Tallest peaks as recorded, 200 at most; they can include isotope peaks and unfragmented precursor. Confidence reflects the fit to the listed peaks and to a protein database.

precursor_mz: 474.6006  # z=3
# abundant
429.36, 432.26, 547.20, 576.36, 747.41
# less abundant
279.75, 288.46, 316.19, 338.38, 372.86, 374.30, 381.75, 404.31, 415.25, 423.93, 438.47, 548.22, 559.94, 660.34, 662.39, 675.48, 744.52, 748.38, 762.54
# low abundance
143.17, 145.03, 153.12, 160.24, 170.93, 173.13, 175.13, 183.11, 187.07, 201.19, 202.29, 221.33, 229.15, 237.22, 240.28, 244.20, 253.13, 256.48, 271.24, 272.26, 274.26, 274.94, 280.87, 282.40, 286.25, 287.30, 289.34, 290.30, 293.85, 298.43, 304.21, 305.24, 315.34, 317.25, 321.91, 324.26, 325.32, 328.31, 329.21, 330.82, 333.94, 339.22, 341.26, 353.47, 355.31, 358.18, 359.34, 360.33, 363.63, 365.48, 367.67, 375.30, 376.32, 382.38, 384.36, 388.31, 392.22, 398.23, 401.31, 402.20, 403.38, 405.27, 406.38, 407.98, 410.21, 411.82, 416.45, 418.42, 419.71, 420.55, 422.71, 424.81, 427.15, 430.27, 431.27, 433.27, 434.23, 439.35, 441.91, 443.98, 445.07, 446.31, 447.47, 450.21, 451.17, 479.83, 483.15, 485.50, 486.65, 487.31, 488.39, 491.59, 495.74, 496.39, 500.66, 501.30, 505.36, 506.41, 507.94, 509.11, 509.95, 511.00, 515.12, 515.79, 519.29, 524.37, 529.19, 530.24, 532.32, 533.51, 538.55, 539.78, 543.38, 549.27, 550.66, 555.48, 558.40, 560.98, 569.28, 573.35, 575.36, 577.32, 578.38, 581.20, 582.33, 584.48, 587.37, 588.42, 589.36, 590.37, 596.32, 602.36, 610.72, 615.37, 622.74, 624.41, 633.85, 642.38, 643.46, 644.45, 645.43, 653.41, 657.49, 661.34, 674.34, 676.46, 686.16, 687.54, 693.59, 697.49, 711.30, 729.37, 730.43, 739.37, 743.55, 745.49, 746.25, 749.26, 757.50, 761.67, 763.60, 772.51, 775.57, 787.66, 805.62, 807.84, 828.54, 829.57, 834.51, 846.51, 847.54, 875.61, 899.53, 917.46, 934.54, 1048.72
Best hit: [+304.2054]-VTAVSIDGAER - very strong
Modifications: an iTRAQ 8-plex tag on the N-terminus
Molecular formula: C53[13C]7H104N17[15N]O21
Precursor error: -2.0 ppm
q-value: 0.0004
From protein: Torsin-1A-interacting protein 2 (Tor1aip2, Q6P752)
Protein positions: 433-443
Measured neutral mass: 1420.780 Da
Order taken from the database: none
Peaks accounted for: 175.13 [y1], 304.21 [y2], 330.82 [y6++], 338.38 [b4++], 372.86 [b5-H2O++], 374.30 [y7++], 381.75 [b5++], 404.31 [b1], 405.27 [b1 isotope], 423.93 [y8++], 429.36 [b6-H2O++], 432.26 [y4], 433.27 [y4 isotope], 438.47 [b6++], 495.74 [b7++], 505.36 [b2], 506.41 [b2 isotope], 509.95 [y10++], 524.37 [b8++], 547.20 [y5], 548.22 [y5 isotope], 559.94 [b9++], 576.36 [b3], 577.32 [b3 isotope], 624.41 [b10++], 642.38 [y6-H2O], 643.46 [y6-H2O isotope], 660.34 [y6], 661.34 [y6 isotope], 675.48 [b4], 676.46 [b4 isotope], 729.37 [y7-H2O], 730.43 [y7-H2O isotope], 744.52 [b5-H2O], 745.49 [b5-H2O isotope], 747.41 [y7], 748.38 [y7 isotope], 762.54 [b5], 763.60 [b5 isotope], 846.51 [y8], 847.54 [y8 isotope]

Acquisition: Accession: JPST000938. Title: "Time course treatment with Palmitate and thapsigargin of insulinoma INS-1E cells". The sample is from Rattus rattus. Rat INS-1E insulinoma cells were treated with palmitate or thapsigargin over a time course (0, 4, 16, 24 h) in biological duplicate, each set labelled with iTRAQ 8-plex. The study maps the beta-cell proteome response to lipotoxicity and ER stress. Sample conditions: material: INS-1E insulinoma cells; strain: INS-1E. Digestion was done with trypsin. Fragmentation by CID; spectra measured on LTQ Orbitrap Velos. Fragment tolerance: 0.5 m/z.